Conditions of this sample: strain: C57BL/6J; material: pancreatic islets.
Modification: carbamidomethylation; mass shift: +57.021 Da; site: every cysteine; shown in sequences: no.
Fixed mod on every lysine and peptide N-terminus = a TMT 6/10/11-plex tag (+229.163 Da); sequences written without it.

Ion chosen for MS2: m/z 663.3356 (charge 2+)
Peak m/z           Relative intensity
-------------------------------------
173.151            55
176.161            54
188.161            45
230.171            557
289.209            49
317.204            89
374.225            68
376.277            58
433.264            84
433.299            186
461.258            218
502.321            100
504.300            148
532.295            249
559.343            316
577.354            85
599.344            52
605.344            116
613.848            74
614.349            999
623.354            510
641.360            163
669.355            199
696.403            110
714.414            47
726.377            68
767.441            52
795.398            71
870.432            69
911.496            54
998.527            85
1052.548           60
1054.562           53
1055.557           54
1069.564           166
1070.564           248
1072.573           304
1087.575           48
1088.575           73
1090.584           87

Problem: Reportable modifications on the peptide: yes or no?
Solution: Yes. The peptide carries the following: phosphorylation on S7.

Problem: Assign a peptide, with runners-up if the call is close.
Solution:
1. SGSAHGS[+79.9663]GK, probability 0.99

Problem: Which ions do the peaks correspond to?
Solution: 230.171 tag ion | 289.209 a1 | 317.204 b1 | 374.225 b2 | 376.277 y1 | 433.264 a3 | 433.299 y2 | 461.258 b3 | 502.321 y3-H3PO4 | 504.300 a4 | 532.295 b4 | 559.343 y4-H3PO4 | 614.349 precursor-H3PO4(2+) | 641.360 a5 | 669.355 b5 | 696.403 y5-H3PO4 | 726.377 b6 | 767.441 y6-H3PO4 | 795.398 b7-H3PO4 | 911.496 y8-H3PO4

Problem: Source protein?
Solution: Transformer-2 protein homolog beta (Tra2b, P62996), residues 20 to 28.